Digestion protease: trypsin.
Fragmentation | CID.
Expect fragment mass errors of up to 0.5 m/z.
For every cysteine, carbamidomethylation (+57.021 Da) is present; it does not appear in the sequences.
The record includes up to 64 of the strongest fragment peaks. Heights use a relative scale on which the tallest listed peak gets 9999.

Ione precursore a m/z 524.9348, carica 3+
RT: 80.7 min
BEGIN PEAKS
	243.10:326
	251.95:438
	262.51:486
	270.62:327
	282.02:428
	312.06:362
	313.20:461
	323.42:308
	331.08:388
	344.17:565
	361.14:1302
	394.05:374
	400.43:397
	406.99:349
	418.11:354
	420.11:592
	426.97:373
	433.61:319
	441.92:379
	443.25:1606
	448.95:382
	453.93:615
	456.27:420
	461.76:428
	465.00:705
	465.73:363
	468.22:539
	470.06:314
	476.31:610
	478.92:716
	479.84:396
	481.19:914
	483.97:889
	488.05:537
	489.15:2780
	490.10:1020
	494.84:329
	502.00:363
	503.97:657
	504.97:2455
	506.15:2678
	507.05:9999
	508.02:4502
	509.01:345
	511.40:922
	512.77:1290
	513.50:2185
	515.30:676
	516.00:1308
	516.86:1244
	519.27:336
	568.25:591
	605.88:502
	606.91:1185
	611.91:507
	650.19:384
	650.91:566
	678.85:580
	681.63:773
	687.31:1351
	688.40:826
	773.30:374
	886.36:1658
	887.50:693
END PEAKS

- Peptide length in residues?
  Peptide length = 13 residues.

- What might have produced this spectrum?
  DTNSLLELYYSVR
Probability correct: 0.99

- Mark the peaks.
  b3 = 331.08, y3 = 361.14, b4 = 418.11, y4-18 = 506.15, y4-17 = 507.05, y4-17+i = 508.02, y8-18^2 = 512.77, b10^2 = 606.91, y11^2 = 678.85, y5 = 687.31, b7 = 773.30, b8 = 886.36, b8+i = 887.50

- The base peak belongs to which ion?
  The m/z 507.05 peak is y4-17, meaning the last 4 residues (YSVR), charge 1+ after loss of ammonia.